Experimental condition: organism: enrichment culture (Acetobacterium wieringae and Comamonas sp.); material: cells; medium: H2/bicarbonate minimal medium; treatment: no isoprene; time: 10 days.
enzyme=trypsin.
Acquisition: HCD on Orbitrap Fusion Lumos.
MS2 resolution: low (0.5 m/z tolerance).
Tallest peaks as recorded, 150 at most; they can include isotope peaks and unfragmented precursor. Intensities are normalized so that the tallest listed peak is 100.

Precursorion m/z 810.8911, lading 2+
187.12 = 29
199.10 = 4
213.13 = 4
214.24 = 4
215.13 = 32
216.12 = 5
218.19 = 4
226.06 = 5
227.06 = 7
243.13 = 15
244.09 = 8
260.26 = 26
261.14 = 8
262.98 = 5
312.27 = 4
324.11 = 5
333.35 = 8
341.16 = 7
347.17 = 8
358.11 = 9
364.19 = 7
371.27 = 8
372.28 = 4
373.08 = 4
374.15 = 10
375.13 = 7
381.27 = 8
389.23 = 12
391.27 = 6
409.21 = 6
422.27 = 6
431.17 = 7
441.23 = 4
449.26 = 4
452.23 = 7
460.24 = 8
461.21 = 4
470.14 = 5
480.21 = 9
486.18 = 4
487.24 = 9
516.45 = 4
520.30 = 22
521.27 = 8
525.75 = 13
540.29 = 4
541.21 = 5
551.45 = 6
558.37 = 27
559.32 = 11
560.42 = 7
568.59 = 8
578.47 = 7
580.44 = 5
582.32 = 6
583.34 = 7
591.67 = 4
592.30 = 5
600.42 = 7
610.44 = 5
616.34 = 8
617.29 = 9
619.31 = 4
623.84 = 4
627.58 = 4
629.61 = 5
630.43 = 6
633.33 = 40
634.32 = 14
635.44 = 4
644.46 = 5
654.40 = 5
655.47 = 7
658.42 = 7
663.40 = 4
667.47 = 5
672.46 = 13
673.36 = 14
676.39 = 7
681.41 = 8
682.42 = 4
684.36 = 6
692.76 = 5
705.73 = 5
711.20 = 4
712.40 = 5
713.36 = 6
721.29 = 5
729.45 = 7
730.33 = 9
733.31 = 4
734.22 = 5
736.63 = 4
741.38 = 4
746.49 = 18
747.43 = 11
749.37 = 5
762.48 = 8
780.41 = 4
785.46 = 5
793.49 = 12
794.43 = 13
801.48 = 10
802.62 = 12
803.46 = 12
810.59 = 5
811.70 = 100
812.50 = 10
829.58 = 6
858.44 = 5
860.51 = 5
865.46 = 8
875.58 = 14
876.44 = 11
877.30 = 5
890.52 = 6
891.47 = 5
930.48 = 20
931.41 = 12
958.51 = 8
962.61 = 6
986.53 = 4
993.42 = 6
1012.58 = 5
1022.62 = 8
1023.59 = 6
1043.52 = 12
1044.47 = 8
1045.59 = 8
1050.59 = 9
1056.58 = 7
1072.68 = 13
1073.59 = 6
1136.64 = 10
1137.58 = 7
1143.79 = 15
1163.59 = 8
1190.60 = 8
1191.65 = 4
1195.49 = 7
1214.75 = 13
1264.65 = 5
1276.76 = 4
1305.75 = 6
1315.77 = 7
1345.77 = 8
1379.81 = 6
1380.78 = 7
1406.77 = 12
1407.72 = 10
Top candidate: TLTDFLEENPQDAK (99%)
PTMs: none
Calculated mass: 1619.7679 Da
Mass error: -0.1 ppm
Explained intensity: 19%
Cleavages seen: 10 of 13
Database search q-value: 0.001
Residues whose order the peaks leave open: T1-L2, P10-Q11, A13-K14
Peak annotations: 187.12 = a2+, 215.13 = b2+, 218.19 = y2+, 333.35 = y3+, 431.17 = b4+, 558.37 = y5+, 559.32 = y5+ isotope, 578.47 = b5+, 663.40 = a6+, 672.46 = y6+, 673.36 = b6-H2O+, 801.48 = y7+, 930.48 = y8+, 1043.52 = y9+, 1044.47 = y9+ isotope, 1190.60 = y10+, 1191.65 = y10+ isotope, 1305.75 = y11+, 1406.77 = y12+, 1407.72 = y12+ isotope